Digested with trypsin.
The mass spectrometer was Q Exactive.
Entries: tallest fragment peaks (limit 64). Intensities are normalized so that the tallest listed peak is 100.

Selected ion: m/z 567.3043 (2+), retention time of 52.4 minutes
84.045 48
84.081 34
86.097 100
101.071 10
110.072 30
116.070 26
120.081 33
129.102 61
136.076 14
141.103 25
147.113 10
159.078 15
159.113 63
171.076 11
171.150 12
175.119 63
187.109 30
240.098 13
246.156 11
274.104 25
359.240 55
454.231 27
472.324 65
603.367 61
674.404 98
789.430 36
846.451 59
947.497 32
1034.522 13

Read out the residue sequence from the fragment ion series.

Precursor m/z 567.3043, charge 2+, neutral mass 1132.594 Da.

y series, read from the C-terminus, beginning at water plus a proton (19.018):
y1 175.119: +156.101 = R
y2 246.156: +71.037 = A
y3 359.240: +113.084 = L/I
y4 472.324: +113.084 = L/I
y5 603.367: +131.043 = M
y6 674.404: +71.037 = A
y7 789.430: +115.026 = D
y8 846.451: +57.021 = G
y9 947.497: +101.046 = T
y10 1034.522: +87.025 = S
End of the y ladder to MH+: 99.08 = V

The matched sequence, VSTGDAMILAR, has a theoretical mass of 1132.591 Da. Caveat: nothing in these steps tells L from I.

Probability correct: 99%
Peak annotations: Imm-L/I = 86.097 | y6 = 674.404 | y4 = 472.324 | a2 = 159.113 | y1 = 175.119 | y5 = 603.367 | y8 = 846.451 | y3 = 359.240 | y7 = 789.430 | y9 = 947.497 | b2 = 187.109 | internal TGD = 274.104 | internal TG = 159.078 | y10 = 1034.522 | y2 = 246.156